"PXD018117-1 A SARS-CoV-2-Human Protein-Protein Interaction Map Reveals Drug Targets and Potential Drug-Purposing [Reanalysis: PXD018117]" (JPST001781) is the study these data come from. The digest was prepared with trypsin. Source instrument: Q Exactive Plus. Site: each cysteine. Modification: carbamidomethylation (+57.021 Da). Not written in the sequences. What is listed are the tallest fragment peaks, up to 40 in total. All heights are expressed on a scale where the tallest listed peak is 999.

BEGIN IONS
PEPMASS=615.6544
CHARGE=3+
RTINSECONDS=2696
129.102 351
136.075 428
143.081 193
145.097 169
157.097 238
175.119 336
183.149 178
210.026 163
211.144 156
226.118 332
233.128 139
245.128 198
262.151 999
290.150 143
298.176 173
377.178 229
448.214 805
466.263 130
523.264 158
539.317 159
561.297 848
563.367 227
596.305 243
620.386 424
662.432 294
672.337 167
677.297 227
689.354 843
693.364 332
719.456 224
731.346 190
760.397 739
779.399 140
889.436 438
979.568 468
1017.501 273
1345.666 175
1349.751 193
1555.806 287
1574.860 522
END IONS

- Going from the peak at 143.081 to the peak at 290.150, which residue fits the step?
  Subtraction gives 147.069, which matches the residue mass of phenylalanine (F) (147.068).

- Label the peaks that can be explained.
  143.081,b_2
175.119,y_1
183.149,internal PL-28
211.144,internal PL
245.128,internal FP
262.151,y_2
290.150,b_3
298.176,internal PLS
377.178,y_3
448.214,y_4
539.317,internal PLSLQ
561.297,y_5
672.337,y_6-17
689.354,y_6
760.397,y_7
889.436,y_8
1017.501,y_9
1345.666,y_12
1555.806,y_14

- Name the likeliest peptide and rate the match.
  AAFPLSLQQEAQIADSR
Conf.: 99%
Alternative assignments: nothing close